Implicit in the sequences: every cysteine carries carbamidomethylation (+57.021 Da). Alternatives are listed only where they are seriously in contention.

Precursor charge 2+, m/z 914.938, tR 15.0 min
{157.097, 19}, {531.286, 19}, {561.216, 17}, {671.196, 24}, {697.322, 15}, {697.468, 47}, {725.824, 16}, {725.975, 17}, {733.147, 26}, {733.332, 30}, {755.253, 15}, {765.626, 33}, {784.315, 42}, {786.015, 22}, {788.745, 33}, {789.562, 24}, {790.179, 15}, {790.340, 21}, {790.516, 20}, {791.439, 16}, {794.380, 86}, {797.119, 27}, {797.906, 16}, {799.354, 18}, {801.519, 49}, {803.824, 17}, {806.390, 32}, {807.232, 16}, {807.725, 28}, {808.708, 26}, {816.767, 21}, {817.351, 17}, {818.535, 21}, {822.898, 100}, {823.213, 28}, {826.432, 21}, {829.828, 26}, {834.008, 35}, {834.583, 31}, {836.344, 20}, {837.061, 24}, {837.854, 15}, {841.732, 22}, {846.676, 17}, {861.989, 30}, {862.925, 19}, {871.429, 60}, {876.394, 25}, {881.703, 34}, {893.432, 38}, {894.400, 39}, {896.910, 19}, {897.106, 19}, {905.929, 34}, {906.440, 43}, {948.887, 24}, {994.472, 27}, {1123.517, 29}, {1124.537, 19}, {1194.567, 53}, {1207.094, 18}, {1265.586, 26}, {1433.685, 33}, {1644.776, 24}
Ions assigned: {"y5": 531.286, "y9": 893.432, "y10 +T": 994.472, "y11 +E": 1123.517, "y12 +A": 1194.567, "y13 +A": 1265.586, "y15 +PA": 1433.685, "y17++ +PG": 794.380, "y18 +G": 1644.776, "y18++": 822.898, "y19++ +P": 871.429, "b13": 1124.537, "y9-NH3": 876.394, "y19-NH3++": 862.925, "a2": 157.097, "precursor-H2O++": 905.929, "precursor-NH3++": 906.440}
Proposed sequence: SPGPGPAAAETTSSSPTTGR (0.99)
PTMs: none
Formula: C74H121N23O31
Calculated mass: 1827.8599 Da
Explained intensity: 36%
Bonds covered: 11 of 19
Measured neutral mass: 1827.861 Da
Order not fixed by the main ion series: P4-G5, P6-A7, T12-S13, P16-R20

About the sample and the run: The peptides come from proteins digested with trypsin. Note that the data were acquired on LTQ Orbitrap Elite with HCD fragmentation.